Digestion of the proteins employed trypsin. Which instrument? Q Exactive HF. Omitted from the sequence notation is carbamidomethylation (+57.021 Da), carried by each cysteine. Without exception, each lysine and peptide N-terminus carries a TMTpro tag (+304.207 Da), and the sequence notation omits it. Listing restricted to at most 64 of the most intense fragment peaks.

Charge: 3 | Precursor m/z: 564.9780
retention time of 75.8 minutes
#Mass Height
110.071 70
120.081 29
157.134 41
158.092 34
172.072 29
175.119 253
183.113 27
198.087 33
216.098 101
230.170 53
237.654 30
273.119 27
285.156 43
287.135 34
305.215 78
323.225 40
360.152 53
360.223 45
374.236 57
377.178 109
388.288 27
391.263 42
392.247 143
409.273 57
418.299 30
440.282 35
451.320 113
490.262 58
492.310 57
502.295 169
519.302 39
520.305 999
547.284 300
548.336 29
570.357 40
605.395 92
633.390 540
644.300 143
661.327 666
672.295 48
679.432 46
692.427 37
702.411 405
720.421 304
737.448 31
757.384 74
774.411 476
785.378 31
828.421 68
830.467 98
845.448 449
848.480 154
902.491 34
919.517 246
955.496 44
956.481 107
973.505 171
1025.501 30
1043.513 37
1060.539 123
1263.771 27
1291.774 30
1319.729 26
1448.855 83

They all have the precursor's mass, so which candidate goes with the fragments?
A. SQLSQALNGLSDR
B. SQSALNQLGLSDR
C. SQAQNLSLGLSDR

The answer is A. The counts of b and y ions that match are 15 for A, 6 for B and 6 for C.

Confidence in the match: 99%
Explained peaks: 175.119 [y1], 377.178 [y3], 490.262 [y4], 547.284 [y5], 661.327 [y6], 774.411 [y7], 845.448 [y8], 973.505 [y9], 1060.539 [y10], 392.247 [b1], 520.305 [b2], 633.390 [b3], 720.421 [b4], 848.480 [b5], 919.517 [b6], 158.092 [y1-NH3], 273.119 [y2-NH3], 360.152 [y3-NH3], 644.300 [y6-NH3], 757.384 [y7-NH3], 828.421 [y8-NH3], 955.496 [y9-H2O], 956.481 [y9-NH3], 1043.513 [y10-NH3], 502.295 [b2-H2O], 702.411 [b4-H2O], 830.467 [b5-H2O], 902.491 [b6-NH3], 492.310 [a2], 605.395 [a3], 692.427 [a4], 172.072 [internal NG], 198.087 [internal SQ-H2O], 216.098 [internal SQ], 285.156 [internal LNG], 287.135 [internal SQA], 305.215 [intact tag]